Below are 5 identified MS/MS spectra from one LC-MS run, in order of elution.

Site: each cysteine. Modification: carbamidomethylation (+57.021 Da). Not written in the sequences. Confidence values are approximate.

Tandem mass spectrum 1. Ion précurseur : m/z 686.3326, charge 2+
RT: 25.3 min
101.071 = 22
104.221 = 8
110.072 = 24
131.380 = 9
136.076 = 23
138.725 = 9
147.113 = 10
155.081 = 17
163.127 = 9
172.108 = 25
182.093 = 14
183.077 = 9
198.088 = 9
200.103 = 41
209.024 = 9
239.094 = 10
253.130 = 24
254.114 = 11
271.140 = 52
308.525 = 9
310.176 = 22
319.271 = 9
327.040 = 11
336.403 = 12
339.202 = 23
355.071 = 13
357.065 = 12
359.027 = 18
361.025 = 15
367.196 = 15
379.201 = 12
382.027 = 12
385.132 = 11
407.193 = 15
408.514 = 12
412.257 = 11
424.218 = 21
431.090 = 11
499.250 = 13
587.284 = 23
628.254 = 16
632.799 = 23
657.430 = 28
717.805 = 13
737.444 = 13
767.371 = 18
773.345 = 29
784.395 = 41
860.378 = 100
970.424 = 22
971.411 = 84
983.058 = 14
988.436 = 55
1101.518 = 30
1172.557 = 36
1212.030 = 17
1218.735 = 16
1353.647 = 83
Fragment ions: y7 at 860.38, y8-NH3 at 971.41, y8 at 988.44, b3 at 271.14, b2 at 200.10, y10 at 1172.56, y9 at 1101.52, y6 at 773.35, a2 at 172.11, b3-H2O at 253.13, imm Y at 136.08, y4 at 587.28, y2 at 310.18, y8-H2O at 970.42, a1 at 101.07, y3 at 424.22, b8-H2O at 767.37, y3-NH3 at 407.19, b4-NH3 at 367.20, b2-H2O at 182.09, b3-NH3 at 254.11, y1 at 147.11, b2-NH3 at 183.08
Potential peptides:
1) QAAIQSGEYNYK [0.99]
Modifications: none
Calculated mass: 1370.6466 Da
Species: Apis mellifera
Neutral mass: 1370.651 Da
Stretches of unproven order: Q1-A2, G7-E8

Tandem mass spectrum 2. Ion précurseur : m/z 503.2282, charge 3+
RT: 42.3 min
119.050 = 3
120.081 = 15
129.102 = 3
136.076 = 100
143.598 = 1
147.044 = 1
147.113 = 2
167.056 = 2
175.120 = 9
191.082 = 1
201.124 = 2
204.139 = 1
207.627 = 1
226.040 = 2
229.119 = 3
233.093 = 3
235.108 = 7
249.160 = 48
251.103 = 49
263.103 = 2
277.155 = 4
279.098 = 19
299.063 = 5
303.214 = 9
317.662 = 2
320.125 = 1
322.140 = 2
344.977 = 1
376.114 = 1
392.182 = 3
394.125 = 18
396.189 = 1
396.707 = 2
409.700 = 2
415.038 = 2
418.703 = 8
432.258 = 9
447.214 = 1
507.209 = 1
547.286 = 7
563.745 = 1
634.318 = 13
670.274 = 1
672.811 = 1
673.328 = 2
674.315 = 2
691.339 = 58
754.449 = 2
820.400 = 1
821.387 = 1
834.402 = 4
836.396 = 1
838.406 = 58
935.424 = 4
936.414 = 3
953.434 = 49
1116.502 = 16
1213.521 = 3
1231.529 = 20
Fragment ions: imm Y at 136.08, y7 at 838.41, y6 at 691.34, y8 at 953.43, DY-CO internal at 251.10, a2 at 249.16, y10 at 1231.53, DY internal at 279.10, DYD internal at 394.13, y9 at 1116.50, imm F at 120.08, y5 at 634.32, y3 at 432.26, y2 at 303.21, y1 at 175.12, y4 at 547.29, DF-CO internal at 235.11, y8-H2O at 935.42, b2 at 277.16, ID internal at 229.12, y10-H2O at 1213.52, b3 at 392.18, y8-NH3 at 936.41, y6-H2O at 673.33, DF internal at 263.10, ID-CO internal at 201.12, y6-NH3 at 674.32, y5 2+ at 317.66, y7-H2O at 820.40, y3-H2O 2+ at 207.63, b5 at 670.27, y11 2+ at 672.81, DFG internal at 320.13, y2-NH3 2+ at 143.60, IDYD internal at 507.21, y7-NH3 at 821.39
Potential peptides:
1) YIDYDFGSDEKR [0.99]
Modifications: none
Calculated mass: 1506.6627 Da
Neutral mass: 1506.663 Da
Stretches of unproven order: none

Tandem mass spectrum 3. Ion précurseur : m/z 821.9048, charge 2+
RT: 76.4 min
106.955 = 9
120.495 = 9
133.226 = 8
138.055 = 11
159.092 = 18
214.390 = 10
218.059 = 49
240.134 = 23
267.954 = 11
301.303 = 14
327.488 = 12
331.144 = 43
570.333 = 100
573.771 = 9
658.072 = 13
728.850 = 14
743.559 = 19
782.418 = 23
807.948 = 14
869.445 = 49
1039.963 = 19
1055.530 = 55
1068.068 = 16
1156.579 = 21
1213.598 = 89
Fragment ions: y5 at 570.33, y11 at 1213.60, y9 at 1055.53, b2 at 218.06, y8 at 869.45, b3 at 331.14, y7 at 782.42, y10 at 1156.58, imm W at 159.09
Potential peptides:
1) GCLVGTWSPDPAINR [0.99]
Modifications: only the fixed ones
Calculated mass: 1641.7933 Da
Species: Apis mellifera
Neutral mass: 1641.795 Da
Stretches of unproven order: G1-C2, P9-D10, P11-R15

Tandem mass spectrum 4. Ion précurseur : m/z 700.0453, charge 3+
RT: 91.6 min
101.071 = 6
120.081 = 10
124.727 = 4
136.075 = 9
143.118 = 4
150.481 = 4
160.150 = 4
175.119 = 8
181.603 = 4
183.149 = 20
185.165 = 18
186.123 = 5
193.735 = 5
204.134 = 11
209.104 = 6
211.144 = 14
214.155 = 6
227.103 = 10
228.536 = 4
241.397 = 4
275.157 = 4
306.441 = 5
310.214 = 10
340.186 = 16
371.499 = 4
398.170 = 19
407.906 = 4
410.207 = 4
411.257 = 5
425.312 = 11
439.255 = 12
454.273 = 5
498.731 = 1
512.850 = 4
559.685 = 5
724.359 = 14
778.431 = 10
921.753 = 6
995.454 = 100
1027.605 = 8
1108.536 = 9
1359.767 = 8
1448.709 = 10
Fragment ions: y9 at 995.45, a2 at 185.17, PEI internal at 340.19, y13 2+ at 724.36, PIVE internal at 439.26, b3 at 310.21, y10 at 1108.54, y1 at 175.12
Potential peptides:
1) IVPIVEPEILPDGDHDLAR [0.85]
2) another sequence or form [0.15]
Modifications: none
Calculated mass: 2097.1106 Da
Species: Apis mellifera
Neutral mass: 2097.114 Da
Stretches of unproven order: I1-P3, I4-E6, P7-I9, P11-A18

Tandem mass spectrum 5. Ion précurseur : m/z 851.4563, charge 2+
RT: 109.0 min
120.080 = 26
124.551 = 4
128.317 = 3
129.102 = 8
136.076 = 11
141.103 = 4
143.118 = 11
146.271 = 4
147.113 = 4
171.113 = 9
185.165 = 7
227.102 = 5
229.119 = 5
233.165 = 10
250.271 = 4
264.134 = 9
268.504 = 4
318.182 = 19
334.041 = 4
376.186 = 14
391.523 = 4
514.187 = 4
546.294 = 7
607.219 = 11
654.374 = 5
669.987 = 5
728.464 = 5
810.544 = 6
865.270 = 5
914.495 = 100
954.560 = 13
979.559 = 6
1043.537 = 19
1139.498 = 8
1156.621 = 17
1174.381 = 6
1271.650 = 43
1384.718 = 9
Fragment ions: y8 at 914.50, y11 at 1271.65, imm F at 120.08, y9 at 1043.54, b3 at 318.18, y10 at 1156.62, FID internal at 376.19, a2 at 143.12, b2 at 171.11, b5 at 546.29, ID internal at 229.12, EP internal at 227.10
Potential peptides:
1) AVFIDLEPTVVDEVR [0.90]
Modifications: none
Calculated mass: 1700.8985 Da
Neutral mass: 1700.898 Da
Stretches of unproven order: A1-V2, P8-R15

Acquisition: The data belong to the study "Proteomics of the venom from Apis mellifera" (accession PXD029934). The analysed material came from Apis mellifera. Recorded for this sample: material: crude venom. Proteolytic enzyme: trypsin. MS instrument: Q Exactive HF-X.